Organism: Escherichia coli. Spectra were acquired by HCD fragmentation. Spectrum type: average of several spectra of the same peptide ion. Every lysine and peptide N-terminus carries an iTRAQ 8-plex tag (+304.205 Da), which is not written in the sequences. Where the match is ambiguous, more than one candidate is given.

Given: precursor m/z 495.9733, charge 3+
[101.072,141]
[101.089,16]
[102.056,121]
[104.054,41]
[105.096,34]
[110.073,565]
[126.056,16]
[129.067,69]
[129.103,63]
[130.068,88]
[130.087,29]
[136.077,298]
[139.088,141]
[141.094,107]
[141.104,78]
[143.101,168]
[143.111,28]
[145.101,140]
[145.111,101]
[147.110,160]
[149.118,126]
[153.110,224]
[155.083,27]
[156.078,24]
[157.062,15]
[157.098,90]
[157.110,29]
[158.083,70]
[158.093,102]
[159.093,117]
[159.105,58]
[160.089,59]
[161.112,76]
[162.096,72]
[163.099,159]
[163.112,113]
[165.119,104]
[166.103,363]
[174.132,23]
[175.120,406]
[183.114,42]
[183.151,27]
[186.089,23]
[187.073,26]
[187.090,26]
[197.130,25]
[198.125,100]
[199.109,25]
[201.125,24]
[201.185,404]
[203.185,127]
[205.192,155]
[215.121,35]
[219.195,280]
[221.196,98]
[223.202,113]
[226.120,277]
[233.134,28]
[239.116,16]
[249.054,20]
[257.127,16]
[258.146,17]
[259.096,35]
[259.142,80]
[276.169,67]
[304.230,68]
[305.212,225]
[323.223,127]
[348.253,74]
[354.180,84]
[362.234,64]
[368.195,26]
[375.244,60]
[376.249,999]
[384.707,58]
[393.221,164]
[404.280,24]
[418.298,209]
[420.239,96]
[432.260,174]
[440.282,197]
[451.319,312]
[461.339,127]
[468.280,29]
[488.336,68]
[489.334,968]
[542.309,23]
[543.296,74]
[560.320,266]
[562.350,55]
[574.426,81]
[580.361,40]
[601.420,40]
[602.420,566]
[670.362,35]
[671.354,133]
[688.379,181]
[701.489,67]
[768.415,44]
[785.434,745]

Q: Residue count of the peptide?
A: The peptide has 11 residues.

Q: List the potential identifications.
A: AILVPQQGVTR, probability 99%

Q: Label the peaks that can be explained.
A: 376.249 [b1]; 489.334 [b2]; 785.434 [y7]; 602.420 [b3]; 175.120 [y1]; 226.120 [int PQ]; 560.320 [y5]; 305.212 [whole tag]; 688.379 [y6]; 432.260 [y4]; 393.221 [y7^2]; 101.072 [imm. Q]; 671.354 [y6-17]; 461.339 [a2]; 158.093 [y1-17]; 198.125 [int PQ-28]; 157.098 [int GV]; 354.180 [int PQQ]; 574.426 [a3]; 259.142 [y2-17]; 543.296 [y5-17]; 701.489 [b4]; 276.169 [y2]; 129.103 [int GV-28]; 384.707 [y7-17^2]; 183.114 [int VT-18]; 157.110 [y1-18]; 197.130 [int VP]; 201.125 [int VT]; 186.089 [int QG]; 542.309 [y5-18]; 258.146 [int GVT]; 257.127 [int QQ]

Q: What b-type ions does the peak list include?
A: b1, b2, b3 and b4.